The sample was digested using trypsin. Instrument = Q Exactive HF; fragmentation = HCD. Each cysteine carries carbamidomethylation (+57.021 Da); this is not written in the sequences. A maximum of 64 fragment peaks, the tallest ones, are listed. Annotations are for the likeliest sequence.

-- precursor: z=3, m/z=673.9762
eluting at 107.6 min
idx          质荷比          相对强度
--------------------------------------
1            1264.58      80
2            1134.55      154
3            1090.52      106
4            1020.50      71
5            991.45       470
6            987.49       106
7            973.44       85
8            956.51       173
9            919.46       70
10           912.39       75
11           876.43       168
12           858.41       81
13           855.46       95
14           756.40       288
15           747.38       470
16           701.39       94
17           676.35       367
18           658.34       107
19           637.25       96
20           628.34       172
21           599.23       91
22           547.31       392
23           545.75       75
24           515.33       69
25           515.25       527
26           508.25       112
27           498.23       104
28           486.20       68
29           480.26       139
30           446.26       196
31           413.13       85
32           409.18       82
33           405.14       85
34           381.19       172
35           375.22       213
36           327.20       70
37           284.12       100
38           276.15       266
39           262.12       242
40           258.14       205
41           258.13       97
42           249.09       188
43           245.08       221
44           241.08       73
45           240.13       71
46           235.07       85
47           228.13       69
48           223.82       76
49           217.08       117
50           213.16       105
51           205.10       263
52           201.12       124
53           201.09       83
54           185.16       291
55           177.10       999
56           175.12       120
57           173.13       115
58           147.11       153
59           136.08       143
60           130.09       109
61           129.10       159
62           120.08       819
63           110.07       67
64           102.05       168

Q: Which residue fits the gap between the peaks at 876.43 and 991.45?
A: They sit 115.02 apart, and that matches aspartate (D) (residue mass 115.03).

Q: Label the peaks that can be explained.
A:
147.11,y1 +K
276.15,y2 +E
375.22,y3 +V
446.26,y4 +A
547.31,y5 +T
676.35,y6 +E
747.38,y7 +A
876.43,y8 +E
991.45,y9 +D
1090.52,y10 +V
1264.58,y12 +SS
205.10,b2 +GF
262.12,b3 +G
409.18,b4 +F
508.25,b5 +V
129.10,y1-H2O
130.09,y1-NH3
258.14,y2-H2O
658.34,y6-H2O
858.41,y8-H2O
973.44,y9-H2O
912.39,b9-H2O
177.10,a2
381.19,a4
480.26,a5
173.13,int VT-CO
201.09,int EA
201.12,int VT
217.08,int DE-CO
235.07,int M(ox)S
245.08,int DE
249.09,int TM(ox)
102.05,immonium E
120.08,immonium F

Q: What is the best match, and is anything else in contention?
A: GFGFVTM(ox)SSVDEAETAVEK 99%

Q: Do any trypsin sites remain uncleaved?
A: No, none.

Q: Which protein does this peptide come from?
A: 31 kDa ribonucleoprotein, chloroplastic (CP31A, Q04836, Arabidopsis thaliana), residues 192 to 210; the same sequence is also encoded elsewhere (other genes: 2).

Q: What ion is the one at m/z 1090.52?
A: The peak at m/z 1090.52 is y10: the last 10 residues (VDEAETAVEK), charge 1+.